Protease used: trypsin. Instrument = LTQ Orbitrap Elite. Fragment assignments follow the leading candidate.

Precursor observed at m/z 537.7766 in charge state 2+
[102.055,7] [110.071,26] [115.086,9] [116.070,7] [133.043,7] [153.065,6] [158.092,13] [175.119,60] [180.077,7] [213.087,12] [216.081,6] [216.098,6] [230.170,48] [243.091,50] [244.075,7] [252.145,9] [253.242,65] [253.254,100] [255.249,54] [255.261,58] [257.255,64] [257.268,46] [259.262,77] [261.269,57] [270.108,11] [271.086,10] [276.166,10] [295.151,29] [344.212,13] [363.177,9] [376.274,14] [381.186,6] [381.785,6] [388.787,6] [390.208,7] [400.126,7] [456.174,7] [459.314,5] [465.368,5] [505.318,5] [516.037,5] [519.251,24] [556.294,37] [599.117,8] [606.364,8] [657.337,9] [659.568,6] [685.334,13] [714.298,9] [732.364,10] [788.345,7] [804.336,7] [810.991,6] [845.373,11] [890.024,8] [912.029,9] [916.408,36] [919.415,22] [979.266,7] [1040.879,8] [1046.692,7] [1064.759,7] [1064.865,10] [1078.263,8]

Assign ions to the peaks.
175.119 is y1; 276.166 is y2; 390.208 is y3; 519.251 is y4; 788.345 is y7; 344.212 is b2; 556.294 is b4; 685.334 is b5; 158.092 is y1-17; 714.298 is y6-17; 657.337 is a5; 102.055 is immonium E; 230.170 is cleaved tag

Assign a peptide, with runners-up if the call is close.
[TMT6plex]-GGPDENTR
Est. probability: 99%

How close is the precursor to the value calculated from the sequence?
Expected m/z 537.7725; deviation +7.6 ppm.

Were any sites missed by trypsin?
There are none.

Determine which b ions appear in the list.
b2, b4 and b5.

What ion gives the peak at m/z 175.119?
The peak at m/z 175.119 is y1: the last residue (R), charge 1+.